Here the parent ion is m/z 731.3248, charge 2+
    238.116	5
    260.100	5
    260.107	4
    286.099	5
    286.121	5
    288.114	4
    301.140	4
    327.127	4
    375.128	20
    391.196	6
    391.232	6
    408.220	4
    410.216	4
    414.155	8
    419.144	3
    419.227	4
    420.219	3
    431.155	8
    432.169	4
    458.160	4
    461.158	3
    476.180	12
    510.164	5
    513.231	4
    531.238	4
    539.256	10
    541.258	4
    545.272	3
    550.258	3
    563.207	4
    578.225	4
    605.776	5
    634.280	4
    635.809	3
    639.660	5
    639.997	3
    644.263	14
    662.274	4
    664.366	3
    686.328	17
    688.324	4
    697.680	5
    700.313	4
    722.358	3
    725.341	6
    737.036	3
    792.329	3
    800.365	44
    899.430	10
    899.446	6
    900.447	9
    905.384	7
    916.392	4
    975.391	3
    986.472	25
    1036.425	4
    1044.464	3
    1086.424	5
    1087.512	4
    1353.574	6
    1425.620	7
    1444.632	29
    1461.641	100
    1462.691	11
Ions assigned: 408.22 = y3, 539.26 = y4, 686.33 = y5, 800.37 = y6, 899.45 = y7, 986.47 = y8, 1087.51 = y9, 260.11 = b3, 375.13 = b4, 476.18 = b5, 563.21 = b6, 662.27 = b7, 391.20 = y3-NH3, 458.16 = b5-H2O, 644.26 = b7-H2O, 905.38 = b9-H2O, 1036.43 = b10-H2O, 634.28 = a7, 1461.64 = parent, 288.11 = int ADT
Assignment: MGADTSVNFMNFK
Estimated probability: 0.99
Modified residues: none
Molecular formula: C63H96N16O20S2
Monoisotopic mass: 1460.6428 Da
Mass error: -5.3 ppm
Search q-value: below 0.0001
Measured neutral mass: 1460.635 Da
Residues the ladder does not order: M1-A3, N11-K13

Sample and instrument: Proteins were proteolysed with trypsin.